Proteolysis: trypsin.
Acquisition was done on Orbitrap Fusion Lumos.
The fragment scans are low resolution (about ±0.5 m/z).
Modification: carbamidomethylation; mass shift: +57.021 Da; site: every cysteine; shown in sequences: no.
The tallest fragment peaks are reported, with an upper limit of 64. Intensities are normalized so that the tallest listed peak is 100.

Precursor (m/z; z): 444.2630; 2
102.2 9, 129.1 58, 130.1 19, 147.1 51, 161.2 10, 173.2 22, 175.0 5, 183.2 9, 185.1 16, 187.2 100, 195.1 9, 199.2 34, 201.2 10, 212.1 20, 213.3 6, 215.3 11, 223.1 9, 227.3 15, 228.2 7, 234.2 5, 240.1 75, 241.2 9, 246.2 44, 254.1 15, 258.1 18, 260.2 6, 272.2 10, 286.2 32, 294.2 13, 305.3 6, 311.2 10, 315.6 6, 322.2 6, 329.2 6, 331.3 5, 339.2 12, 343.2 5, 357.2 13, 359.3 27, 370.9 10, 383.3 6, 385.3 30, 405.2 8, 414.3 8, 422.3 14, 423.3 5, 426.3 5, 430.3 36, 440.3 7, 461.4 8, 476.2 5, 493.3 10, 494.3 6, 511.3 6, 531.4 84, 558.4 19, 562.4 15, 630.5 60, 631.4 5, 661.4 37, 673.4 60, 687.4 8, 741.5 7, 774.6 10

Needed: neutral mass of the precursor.
886.511 Da, the result of (m/z minus 1.00728) times 2.

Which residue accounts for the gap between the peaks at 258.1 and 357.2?
Measured gap 99.1 versus residue mass 99.1: a match to valine (V).

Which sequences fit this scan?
{"EQVTALVK": "near certain, 99%"}

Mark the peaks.
y5 (531.4), b2-H2O (240.1), y6 (630.5), y1-H2O (129.1), y1 (147.1), y2 (246.2), y4 (430.3), y3 (359.3), b2 (258.1), b3 (357.2), b3-H2O (339.2), a1 (102.2), b4-H2O (440.3), a3 (329.2), b5-H2O (511.3), y6 isotope (631.4)

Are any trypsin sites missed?
None.